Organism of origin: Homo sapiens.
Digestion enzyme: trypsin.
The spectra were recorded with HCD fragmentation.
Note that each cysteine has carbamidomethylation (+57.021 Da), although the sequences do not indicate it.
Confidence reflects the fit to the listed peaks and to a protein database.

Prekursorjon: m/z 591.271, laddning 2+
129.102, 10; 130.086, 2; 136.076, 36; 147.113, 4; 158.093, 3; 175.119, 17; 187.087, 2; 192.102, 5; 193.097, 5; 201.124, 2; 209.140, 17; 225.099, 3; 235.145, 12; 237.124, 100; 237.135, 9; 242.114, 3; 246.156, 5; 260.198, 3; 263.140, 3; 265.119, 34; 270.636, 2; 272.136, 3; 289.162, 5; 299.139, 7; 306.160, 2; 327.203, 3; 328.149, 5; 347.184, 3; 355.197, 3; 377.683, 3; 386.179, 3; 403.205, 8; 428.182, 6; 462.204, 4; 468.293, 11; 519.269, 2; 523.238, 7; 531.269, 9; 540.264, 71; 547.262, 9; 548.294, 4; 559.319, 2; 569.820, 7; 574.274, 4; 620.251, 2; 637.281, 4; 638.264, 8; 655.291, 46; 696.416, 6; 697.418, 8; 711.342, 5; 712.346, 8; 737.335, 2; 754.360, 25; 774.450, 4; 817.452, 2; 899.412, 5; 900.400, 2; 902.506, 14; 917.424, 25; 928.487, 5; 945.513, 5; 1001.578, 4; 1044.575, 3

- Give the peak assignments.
  m/z 237.124: a2
m/z 540.264: y4
m/z 655.291: y5
m/z 136.076: immonium Y
m/z 265.119: b2
m/z 917.424: y7
m/z 754.360: y6
m/z 175.119: y1
m/z 235.145: int(YV-28)
m/z 403.205: y3
m/z 638.264: y5-17
m/z 523.238: y4-17
m/z 428.182: b3
m/z 289.162: y2
m/z 328.149: y5^2+
m/z 377.683: y6^2+
m/z 158.093: y1-17
m/z 386.179: y3-17
m/z 272.136: y2-17
m/z 263.140: int(YV)
m/z 900.400: y7-17
m/z 737.335: y6-17
m/z 270.636: y4^2+

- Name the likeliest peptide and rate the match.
  1) TYYVN(+0.98)HNNR | 0.99